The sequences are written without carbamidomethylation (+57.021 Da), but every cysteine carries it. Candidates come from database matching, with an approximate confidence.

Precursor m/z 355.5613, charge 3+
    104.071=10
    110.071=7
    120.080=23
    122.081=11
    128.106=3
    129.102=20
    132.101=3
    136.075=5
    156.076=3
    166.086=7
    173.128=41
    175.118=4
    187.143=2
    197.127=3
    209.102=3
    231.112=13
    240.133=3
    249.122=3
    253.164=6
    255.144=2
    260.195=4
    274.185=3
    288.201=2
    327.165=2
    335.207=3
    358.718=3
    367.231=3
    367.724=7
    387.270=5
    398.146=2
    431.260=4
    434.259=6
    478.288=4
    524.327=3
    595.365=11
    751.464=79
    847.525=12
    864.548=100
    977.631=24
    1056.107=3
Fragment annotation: y1 +L = 132.101; y2 +R = 288.201; y3 +V = 387.270; y4 +H = 524.327; y5 +A = 595.365; y6 +R = 751.464; y7 +L = 864.548; y8 +L = 977.631; y6-NH3(2+) = 367.724; y7-NH3 = 847.525; a2 = 173.128; int AH = 209.102; int LRAH = 478.288; H immonium = 110.071
Proposed peptide: SLLRAHVRL
Assignment confidence: 0.99
Also possible: nothing close
Monoisotopic mass: 1063.6614 Da
Error: +0.6 ppm
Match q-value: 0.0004
Residues the ladder does not order: none

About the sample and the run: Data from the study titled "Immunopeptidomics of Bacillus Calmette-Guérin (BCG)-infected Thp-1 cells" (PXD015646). Experimental condition: organism: Homo sapiens infected with Mycobacterium bovis BCG; strain: THP-1; material: macrophage-like cells (PMA-differentiated); treatment: infection with BCG-GFP; extract: HLA class I-bound peptides (W6/32 immunoprecipitation); fraction: pooled odd HPLC fractions. Keep in mind that nobody digested this sample with a protease before measuring it. MS used: Orbitrap Fusion Lumos.